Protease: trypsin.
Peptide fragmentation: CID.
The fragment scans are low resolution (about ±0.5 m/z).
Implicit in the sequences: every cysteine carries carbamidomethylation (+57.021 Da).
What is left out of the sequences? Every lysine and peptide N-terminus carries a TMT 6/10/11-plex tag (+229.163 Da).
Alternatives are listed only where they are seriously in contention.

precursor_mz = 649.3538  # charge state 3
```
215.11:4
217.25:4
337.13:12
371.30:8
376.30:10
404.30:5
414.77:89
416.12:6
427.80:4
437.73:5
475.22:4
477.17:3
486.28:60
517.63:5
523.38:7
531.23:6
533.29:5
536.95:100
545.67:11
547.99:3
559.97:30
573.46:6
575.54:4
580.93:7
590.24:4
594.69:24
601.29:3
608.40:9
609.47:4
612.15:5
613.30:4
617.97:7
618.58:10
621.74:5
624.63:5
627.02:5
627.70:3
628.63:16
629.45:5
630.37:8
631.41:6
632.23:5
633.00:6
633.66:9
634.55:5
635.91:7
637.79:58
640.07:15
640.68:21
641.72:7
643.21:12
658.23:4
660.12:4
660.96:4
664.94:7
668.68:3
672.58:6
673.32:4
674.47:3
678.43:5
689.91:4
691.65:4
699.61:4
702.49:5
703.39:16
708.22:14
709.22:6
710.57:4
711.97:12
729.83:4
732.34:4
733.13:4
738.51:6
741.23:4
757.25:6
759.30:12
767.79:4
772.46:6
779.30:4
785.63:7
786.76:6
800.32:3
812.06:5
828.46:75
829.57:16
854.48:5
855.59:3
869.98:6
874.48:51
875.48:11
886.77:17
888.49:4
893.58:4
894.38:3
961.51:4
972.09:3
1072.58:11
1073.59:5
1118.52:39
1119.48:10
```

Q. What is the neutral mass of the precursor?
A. 1945.040 Da; that is (m/z − 1.00728) times 3.

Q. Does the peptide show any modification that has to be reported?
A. No reportable modification.

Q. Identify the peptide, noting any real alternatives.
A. ETLSVDPFPLSDQIR, 0.99

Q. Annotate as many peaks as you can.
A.
531.23,y4
828.46,y7
414.77,y7 2+
1072.58,y9
536.95,y9 2+
594.69,y10 2+
759.30,b5
874.48,b6
486.28,b7 2+
1118.52,b8
559.97,b8 2+
608.40,b9 2+
708.22,b11 2+
886.77,b14 2+
601.29,y5-NH3
829.57,y7 isotope
875.48,b6 isotope
1073.59,y9 isotope
1119.48,b8 isotope

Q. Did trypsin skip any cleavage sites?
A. Missed cleavages: none.

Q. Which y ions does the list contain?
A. y4, y7, y9 and y10.

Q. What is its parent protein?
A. Protein transport protein Sec16A (Sec16a, E9QAT4, Mus musculus), residues 489 to 503.

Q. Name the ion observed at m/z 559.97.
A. The signal at m/z 559.97 corresponds to b8 2+, namely the first 8 residues (ETLSVDPF), charge 2+.